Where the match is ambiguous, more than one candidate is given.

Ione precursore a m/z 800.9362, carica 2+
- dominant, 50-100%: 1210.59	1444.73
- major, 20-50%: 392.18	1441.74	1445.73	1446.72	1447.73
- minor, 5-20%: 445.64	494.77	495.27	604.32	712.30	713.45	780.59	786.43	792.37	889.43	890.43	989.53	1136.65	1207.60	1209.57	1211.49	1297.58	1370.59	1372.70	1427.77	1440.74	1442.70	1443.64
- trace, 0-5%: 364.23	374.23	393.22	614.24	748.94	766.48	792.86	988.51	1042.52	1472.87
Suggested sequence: [+304.2071]-SPASLEVFAYGR
Certainty: highly likely
Molecular formula: C67[13C]7H114N16[15N]2O21
Monoisotopic mass: 1599.8581 Da
Matched intensity: 13%
Bonds covered: 3 of 11
Species: Streptomyces formicae
Stretches of unproven order: P2-E6, F8-R12
Fragment matches:
b1: 392.18
y11: 1209.57
y6: 712.30
b6: 889.43
b7: 988.51
b1 isotope: 393.22
a1: 364.23

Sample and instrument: Sample species: Streptomyces formicae. Recorded for this sample: material: whole-cell biomass; medium: SFM agar; time: 5 days growth. The proteins were cleaved with trypsin. The peptide ions were fragmented by CID; the mass spectrometer was Orbitrap Eclipse. MS2 resolution: low (0.5 m/z tolerance).